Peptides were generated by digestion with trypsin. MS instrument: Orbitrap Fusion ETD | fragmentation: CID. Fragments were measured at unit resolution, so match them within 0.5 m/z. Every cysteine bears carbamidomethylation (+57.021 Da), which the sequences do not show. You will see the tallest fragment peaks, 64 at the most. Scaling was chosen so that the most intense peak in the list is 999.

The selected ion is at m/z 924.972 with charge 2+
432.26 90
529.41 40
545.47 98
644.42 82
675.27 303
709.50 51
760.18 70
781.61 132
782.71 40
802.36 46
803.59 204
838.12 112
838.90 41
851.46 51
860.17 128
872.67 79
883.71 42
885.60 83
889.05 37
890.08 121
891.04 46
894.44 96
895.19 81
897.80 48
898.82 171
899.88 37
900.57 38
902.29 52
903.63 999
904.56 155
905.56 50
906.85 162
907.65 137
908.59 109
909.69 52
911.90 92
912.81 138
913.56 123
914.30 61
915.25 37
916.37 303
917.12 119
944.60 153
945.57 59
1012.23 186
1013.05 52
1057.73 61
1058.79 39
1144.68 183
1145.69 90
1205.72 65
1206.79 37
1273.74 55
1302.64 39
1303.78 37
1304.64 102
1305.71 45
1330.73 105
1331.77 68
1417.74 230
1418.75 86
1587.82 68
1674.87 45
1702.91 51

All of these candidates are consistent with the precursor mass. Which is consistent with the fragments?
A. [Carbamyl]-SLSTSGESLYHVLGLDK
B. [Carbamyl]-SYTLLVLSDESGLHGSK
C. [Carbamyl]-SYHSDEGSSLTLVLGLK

Select A ([Carbamyl]-SLSTSGESLYHVLGLDK). Count the b and y ions that match: 21 for A, 3 for B and 7 for C.

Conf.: 85%
What each peak is:
545.47,y5
644.42,y6
781.61,y7
944.60,y8
1057.73,y9
529.41,y9^2
1144.68,y10
1273.74,y11
1330.73,y12
803.59,y15^2
860.17,y16^2
1205.72,b11
1304.64,b12
1702.91,b16
1674.87,a16
432.26,b4 or y4
1417.74,y13 or b13
916.37,prec-H2O^2
782.71,y7 isotope
945.57,y8 isotope
1058.79,y9 isotope
1145.69,y10 isotope
1206.79,b11 isotope
1305.71,b12 isotope
1331.77,y12 isotope